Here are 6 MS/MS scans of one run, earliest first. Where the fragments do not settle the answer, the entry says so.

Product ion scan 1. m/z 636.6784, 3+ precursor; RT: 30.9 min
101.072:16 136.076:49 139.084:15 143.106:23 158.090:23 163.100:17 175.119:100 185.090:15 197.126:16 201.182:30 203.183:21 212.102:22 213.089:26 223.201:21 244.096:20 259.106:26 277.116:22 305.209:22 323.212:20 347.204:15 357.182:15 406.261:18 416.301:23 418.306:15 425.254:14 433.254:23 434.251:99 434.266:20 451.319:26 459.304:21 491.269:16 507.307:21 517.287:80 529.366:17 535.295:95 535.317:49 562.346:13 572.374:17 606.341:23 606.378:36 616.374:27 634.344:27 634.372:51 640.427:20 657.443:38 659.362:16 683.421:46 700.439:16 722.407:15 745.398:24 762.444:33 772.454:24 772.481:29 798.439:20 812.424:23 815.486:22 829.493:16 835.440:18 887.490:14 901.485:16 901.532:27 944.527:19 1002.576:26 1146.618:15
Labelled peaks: none made
Putative peptide: none found

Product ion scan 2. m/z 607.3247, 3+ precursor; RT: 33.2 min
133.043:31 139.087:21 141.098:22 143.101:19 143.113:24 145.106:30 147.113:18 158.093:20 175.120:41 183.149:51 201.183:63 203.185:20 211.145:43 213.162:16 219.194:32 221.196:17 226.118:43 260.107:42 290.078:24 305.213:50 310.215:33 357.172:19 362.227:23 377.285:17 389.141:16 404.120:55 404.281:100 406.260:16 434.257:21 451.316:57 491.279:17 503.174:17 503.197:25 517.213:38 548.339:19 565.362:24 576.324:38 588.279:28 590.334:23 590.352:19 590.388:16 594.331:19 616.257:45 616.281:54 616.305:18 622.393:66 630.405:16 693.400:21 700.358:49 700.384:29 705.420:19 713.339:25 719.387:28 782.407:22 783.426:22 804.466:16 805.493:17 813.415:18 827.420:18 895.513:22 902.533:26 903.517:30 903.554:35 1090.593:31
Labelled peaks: 175.120 y(1) | 700.358 y(6) | 406.260 b(1) | 594.331 b(3) | 693.400 b(4) | 158.093 y(1)-NH3 | 576.324 b(3)-H2O | 305.213 cleaved tag
Putative peptide: (+304.21)-TSTVSQVLPLEEGR - 40%

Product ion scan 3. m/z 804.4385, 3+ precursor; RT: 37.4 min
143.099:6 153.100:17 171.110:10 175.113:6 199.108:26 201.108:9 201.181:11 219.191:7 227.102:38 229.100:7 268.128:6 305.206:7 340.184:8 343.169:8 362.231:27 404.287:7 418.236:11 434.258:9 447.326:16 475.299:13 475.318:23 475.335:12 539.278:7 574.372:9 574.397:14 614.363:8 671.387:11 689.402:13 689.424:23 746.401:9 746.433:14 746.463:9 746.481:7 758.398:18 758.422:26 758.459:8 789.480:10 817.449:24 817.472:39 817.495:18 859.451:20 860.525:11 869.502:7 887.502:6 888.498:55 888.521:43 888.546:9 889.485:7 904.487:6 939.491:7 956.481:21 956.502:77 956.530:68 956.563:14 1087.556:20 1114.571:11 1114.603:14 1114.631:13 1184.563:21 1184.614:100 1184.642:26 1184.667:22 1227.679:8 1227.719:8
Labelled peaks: 418.236 y(4) | 614.363 y(6) | 671.387 y(7) | 758.422 y(8) | 859.451 y(9) | 956.502 y(10) | 1087.556 y(11) | 1184.614 y(12) | 362.231 b(1) | 475.318 b(2) | 574.397 b(3) | 201.108 y(4)-NH3^2+ | 939.491 y(10)-NH3 | 869.502 b(7)-H2O | 447.326 a(2) | 340.184 internal PEL
Putative peptide: (+304.21)-GIVNGAAPELPMPTSGPVVGSR via the M+1 peak - 90%
Matched intensity: 34%

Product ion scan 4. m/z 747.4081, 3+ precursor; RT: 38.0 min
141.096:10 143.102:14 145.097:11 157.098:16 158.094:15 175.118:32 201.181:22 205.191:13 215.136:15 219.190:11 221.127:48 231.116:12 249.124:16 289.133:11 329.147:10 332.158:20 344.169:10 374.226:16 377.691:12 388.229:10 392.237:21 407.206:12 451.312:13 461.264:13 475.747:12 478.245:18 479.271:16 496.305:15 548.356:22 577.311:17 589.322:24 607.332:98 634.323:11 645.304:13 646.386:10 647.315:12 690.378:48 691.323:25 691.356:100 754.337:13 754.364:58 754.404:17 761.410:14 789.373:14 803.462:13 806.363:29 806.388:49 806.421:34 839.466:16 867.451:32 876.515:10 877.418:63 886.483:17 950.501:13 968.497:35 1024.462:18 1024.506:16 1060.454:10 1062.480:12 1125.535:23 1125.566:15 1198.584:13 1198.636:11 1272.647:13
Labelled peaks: 175.118 y(1) | 388.229 y(4) | 1125.535 y(10) | 646.386 b(4) | 158.094 y(1)-NH3 | 867.451 y(15)-NH3^2+
Putative peptide: (+304.21)-GGARAERLQVEPHM(+15.99)GVGR - 45%

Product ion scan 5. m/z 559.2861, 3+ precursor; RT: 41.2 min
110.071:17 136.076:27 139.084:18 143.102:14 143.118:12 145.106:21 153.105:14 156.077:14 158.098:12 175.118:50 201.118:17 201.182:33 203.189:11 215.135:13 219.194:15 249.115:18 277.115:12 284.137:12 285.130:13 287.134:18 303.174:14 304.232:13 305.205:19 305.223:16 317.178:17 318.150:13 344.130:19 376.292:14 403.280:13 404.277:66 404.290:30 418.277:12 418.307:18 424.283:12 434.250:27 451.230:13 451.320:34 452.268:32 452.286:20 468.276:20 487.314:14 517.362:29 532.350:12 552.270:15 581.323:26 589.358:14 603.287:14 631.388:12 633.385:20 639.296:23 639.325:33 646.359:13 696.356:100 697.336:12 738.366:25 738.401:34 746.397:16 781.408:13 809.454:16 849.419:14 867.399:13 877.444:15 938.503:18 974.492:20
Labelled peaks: 175.118 y(1) | 451.230 y(3) | 552.270 y(4) | 738.366 y(6) | 452.286 b(1) | 581.323 b(2) | 696.356 b(3) | 287.134 y(2)-NH3 | 849.419 y(7)-H2O | 424.283 a(1)
Putative peptide: (+304.21)-FEDLEVSTFER - 80%

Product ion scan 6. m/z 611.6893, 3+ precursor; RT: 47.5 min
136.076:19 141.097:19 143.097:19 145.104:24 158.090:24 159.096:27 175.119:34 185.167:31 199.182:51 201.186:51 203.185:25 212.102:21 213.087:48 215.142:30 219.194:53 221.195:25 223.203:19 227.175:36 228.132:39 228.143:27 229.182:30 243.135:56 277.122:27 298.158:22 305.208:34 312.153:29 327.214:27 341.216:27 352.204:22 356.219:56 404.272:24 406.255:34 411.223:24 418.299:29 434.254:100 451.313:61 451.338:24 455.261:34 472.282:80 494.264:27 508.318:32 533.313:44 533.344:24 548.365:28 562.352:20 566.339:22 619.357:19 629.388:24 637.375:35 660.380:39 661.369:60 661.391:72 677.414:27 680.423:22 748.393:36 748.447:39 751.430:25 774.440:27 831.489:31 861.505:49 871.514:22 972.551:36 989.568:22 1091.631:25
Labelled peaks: 175.119 y(1) | 629.388 y(5) | 871.514 y(7) | 406.255 b(1) | 677.414 b(4) | 748.447 b(5) | 1091.631 b(8) | 158.090 y(1)-NH3 | 352.204 y(3)-NH3 | 831.489 b(6)-H2O
Putative peptide: (+304.21)-TTGIATIEIFLPPR - 65%

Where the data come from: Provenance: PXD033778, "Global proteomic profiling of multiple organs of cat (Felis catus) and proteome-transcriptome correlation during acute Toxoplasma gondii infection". Species: Felis catus. Recorded for this sample: time: 7 days post-infection. The enzyme used for digestion was trypsin. MS instrument: TripleTOF 5600.